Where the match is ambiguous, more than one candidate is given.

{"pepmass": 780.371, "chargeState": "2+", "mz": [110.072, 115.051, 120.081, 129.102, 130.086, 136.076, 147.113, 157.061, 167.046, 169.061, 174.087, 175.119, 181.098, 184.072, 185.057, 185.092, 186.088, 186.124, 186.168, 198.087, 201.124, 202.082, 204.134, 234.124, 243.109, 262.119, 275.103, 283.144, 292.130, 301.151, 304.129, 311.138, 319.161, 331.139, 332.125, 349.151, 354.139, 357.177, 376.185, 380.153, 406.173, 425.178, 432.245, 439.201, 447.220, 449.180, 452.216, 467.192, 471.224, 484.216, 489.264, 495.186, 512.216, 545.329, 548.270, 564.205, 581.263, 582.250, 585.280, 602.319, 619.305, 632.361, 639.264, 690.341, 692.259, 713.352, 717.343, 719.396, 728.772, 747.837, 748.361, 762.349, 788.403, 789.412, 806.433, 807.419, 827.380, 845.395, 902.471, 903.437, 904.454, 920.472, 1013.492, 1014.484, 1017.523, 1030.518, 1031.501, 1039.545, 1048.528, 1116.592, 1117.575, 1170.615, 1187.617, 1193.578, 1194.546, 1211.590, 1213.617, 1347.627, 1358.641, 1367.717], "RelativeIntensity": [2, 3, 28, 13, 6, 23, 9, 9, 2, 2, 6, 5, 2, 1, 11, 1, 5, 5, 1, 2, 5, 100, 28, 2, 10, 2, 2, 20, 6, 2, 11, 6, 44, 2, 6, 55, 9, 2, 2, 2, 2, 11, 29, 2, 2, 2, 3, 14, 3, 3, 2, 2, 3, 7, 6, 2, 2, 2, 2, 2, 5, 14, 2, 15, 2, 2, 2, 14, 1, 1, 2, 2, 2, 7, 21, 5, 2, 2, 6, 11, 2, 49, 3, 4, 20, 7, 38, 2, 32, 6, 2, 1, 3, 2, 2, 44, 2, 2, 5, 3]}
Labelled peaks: 120.081 is Imm-F | 129.102 is y(1)-H2O | 130.086 is y(1)-NH3 | 136.076 is Imm-Y | 147.113 is y(1) | 174.087 is a(2) | 184.072 is b(2)-H2O | 185.057 is b(2)-NH3 | 186.124 is y(2)-H2O | 201.124 is int(SI) | 202.082 is b(2) | 204.134 is y(2) | 234.124 is int(NF-CO) | 243.109 is int(QN) | 262.119 is int(NF) | 283.144 is int(FY-CO) | 292.130 is int(YQ) | 301.151 is y(3)-H2O | 311.138 is int(FY) | 319.161 is y(3) | 331.139 is b(3)-H2O | 332.125 is b(3)-NH3 | 349.151 is b(3) | 406.173 is int(YQN) | 432.245 is y(4) | 439.201 is int(FYQ) | 484.216 is a(4) | 495.186 is b(4)-NH3 | 512.216 is b(4) | 545.329 is y(5) | 632.361 is y(6) | 719.396 is y(7) | 806.433 is y(8) | 903.437 is y(9)-NH3 | 920.472 is y(9) | 1030.518 is y(10)-H2O | 1031.501 is y(10)-NH3 | 1048.528 is y(10) | 1193.578 is y(11)-H2O | 1211.590 is y(11)
Putative peptide: SNFYQNSSSIIDGK
Assignment confidence: confident
Other possibilities: -
Theoretical neutral mass: 1558.7264 Da | Cleavages seen: 12 of 13 | Protein: Uncharacterized protein (SMACR_06658, A0A8S8ZRD2) | Taxon: Sordaria macrospora | Neutral mass: 1558.727 Da | Order taken from the database: S1-N2

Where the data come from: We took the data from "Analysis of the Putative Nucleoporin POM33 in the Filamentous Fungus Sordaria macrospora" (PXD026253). organism=Sordaria macrospora. Sample conditions: material: mycelium; medium: biomalt maize medium (BMM), liquid; time: 3 days growth; extract: anti-TagRFP-T pulldown, in-gel tryptic digest. The proteins underwent trypsin digestion. The instrument used was Q Exactive HF. Where isotope peaks gave a fragment's charge, it was converted to its singly charged m/z.